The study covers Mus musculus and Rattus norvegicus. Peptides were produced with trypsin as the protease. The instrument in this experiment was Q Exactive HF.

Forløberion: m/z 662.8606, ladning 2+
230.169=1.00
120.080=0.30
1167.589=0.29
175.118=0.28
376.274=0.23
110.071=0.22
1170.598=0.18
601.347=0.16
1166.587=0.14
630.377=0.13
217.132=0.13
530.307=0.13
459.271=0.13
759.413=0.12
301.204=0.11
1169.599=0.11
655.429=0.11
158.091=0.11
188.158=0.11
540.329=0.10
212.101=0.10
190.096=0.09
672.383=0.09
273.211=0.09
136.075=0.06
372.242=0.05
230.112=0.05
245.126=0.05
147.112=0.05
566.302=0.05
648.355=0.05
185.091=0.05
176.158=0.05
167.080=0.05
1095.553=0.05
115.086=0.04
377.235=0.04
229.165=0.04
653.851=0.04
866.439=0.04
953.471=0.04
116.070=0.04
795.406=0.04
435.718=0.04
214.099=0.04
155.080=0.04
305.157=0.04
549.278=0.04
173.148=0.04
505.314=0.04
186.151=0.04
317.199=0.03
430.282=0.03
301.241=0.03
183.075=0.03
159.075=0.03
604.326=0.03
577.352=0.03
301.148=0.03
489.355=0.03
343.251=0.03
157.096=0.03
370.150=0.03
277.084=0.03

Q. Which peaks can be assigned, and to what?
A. 175.118 is y1 | 566.302 is y4 | 795.406 is y7 | 866.439 is y8 | 953.471 is y9 | 301.204 is b1 | 372.242 is b2 | 459.271 is b3 | 530.307 is b4 | 601.347 is b5 | 672.383 is b6 | 759.413 is b7 | 158.091 is y1-NH3 | 305.157 is y2-NH3 | 549.278 is y4-NH3 | 273.211 is a1 | 653.851 is precursor-H2O++ | 212.101 is int ASA-H2O | 230.112 is int ASA | 301.148 is int ASAA | 120.080 is imm. F | 230.169 is tag ion

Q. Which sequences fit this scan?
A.
#1 [TMT6plex]-AASAAASPFFR	99%

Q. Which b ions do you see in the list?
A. b1, b2, b3, b4, b5, b6 and b7.

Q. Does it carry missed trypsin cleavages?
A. The peptide contains none.

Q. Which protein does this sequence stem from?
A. Armadillo repeat-containing protein 5 (Armc5, Q5EBP3, Mus musculus), residues 762 to 772 (other genes whose proteins hold it: 1).

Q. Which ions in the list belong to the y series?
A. y1, y4, y7, y8 and y9.